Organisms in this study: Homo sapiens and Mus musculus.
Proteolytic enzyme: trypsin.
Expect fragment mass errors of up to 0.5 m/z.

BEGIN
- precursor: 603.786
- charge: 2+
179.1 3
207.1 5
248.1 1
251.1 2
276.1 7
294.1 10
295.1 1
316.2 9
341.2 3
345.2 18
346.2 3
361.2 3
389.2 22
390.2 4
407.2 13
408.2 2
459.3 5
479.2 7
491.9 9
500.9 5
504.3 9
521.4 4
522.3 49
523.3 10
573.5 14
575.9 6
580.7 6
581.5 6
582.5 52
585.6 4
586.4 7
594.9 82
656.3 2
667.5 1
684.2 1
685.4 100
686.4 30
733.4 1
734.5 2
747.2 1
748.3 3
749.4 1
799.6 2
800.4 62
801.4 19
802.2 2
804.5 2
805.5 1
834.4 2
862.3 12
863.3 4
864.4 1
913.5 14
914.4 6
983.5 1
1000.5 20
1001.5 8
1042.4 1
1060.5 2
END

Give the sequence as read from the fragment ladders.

The precursor at m/z 603.786, charge 2+, has a neutral mass of 1205.557 Da.

y ladder as read from the C-terminus, with water plus a proton (19.018) as the base:
y 345.2: +326.2 = a mass that would fit Y + Y
y 459.3: +114.1 = N
y 685.4: +226.1 = a gap consistent with E + P, or L/I + L/I
y 800.4: +115.0 = D
y 913.5: +113.1 = L/I
y 1000.5: +87.0 = S
Gap from the last y ion to MH+: 206.1 = an unread stretch

The b ions, taken from the N-terminus, build up from a proton (1.007):
b 207.1: +206.1 = an unread stretch
b 294.1: +87.0 = S
b 407.2: +113.1 = L/I
b 522.3: +115.1 = D
b 748.3: +226.0 = a gap consistent with E + P, or L/I + L/I
b 862.3: +114.0 = N
b 1060.5: +198.2 = a gap consistent with P + T, or V + V
Beyond the last b ion, up to the whole peptide (MH+, less water): 128.1 = K/Q

These singly charged ions give only part of the sequence: <206.1>SLD<226.0>N<198.2>(K/Q). Mass does not tell L from I, so L stands for either.

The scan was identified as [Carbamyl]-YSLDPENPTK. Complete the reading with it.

[Carbamyl]-Y accounts for the 206.1 gap (calc. 206.069).
PE accounts for the 226.0 gap (calc. 226.095).
PT accounts for the 198.2 gap (calc. 198.100).
Total: 1205.556 Da calculated, 1205.557 Da from the precursor.

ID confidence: strong, 85%
Ion assignments:
y_3 +PTK: 345.2
y_4 +N: 459.3
y_6 +PE: 685.4
y_7 +D: 800.4
y_8 +L: 913.5
y_9 +S: 1000.5
y_9 2+: 500.9
b_1 +[Carbamyl]-Y: 207.1
b_2 +S: 294.1
b_3 +L: 407.2
b_4 +D: 522.3
b_6 +PE: 748.3
b_7 +N: 862.3
b_9 +PT: 1060.5
y_9-H2O 2+: 491.9
b_2-H2O: 276.1
b_3-H2O: 389.2
b_4-H2O: 504.3
a_1: 179.1
p-H2O 2+: 594.9
b_3 iso1: 408.2
b_4 iso1: 523.3
y_6 iso1: 686.4
b_6 iso1: 749.4
y_7 iso1: 801.4
b_7 iso1: 863.3
y_8 iso1: 914.4
y_9 iso1: 1001.5